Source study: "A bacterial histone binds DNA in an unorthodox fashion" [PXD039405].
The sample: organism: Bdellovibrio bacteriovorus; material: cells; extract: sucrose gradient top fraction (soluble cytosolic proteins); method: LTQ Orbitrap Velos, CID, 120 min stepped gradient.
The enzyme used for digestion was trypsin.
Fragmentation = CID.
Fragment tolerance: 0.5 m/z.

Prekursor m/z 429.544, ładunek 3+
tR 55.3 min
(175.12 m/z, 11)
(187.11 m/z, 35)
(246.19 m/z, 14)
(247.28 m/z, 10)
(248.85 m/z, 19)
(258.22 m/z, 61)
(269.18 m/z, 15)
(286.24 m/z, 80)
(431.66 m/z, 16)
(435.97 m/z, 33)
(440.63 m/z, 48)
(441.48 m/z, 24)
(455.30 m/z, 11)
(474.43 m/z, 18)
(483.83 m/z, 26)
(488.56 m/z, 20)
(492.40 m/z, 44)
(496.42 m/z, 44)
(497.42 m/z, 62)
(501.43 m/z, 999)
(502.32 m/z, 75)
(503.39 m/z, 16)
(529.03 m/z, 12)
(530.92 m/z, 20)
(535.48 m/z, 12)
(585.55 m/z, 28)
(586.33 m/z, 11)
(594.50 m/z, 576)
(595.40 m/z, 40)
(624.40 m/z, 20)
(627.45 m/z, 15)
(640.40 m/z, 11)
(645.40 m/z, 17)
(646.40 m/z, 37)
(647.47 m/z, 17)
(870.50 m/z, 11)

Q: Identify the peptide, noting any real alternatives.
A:
1) VWMSHGDVVEK (0.99)

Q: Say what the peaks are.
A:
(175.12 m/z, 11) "n/a"
(187.11 m/z, 35) "n/a"
(246.19 m/z, 14) "n/a"
(247.28 m/z, 10) "n/a"
(248.85 m/z, 19) "n/a"
(258.22 m/z, 61) "n/a"
(269.18 m/z, 15) "n/a"
(286.24 m/z, 80) "b2"
(431.66 m/z, 16) "n/a"
(435.97 m/z, 33) "y8++"
(440.63 m/z, 48) "n/a"
(441.48 m/z, 24) "n/a"
(455.30 m/z, 11) "n/a"
(474.43 m/z, 18) "n/a"
(483.83 m/z, 26) "n/a"
(488.56 m/z, 20) "n/a"
(492.40 m/z, 44) "y9-H2O++"
(496.42 m/z, 44) "n/a"
(497.42 m/z, 62) "b9-H2O++"
(501.43 m/z, 999) "y9++"
(502.32 m/z, 75) "n/a"
(503.39 m/z, 16) "n/a"
(529.03 m/z, 12) "n/a"
(530.92 m/z, 20) "n/a"
(535.48 m/z, 12) "n/a"
(585.55 m/z, 28) "y10-H2O++"
(586.33 m/z, 11) "n/a"
(594.50 m/z, 576) "y10++"
(595.40 m/z, 40) "n/a"
(624.40 m/z, 20) "n/a"
(627.45 m/z, 15) "n/a"
(640.40 m/z, 11) "n/a"
(645.40 m/z, 17) "n/a"
(646.40 m/z, 37) "y6"
(647.47 m/z, 17) "y6 M+1"
(870.50 m/z, 11) "n/a"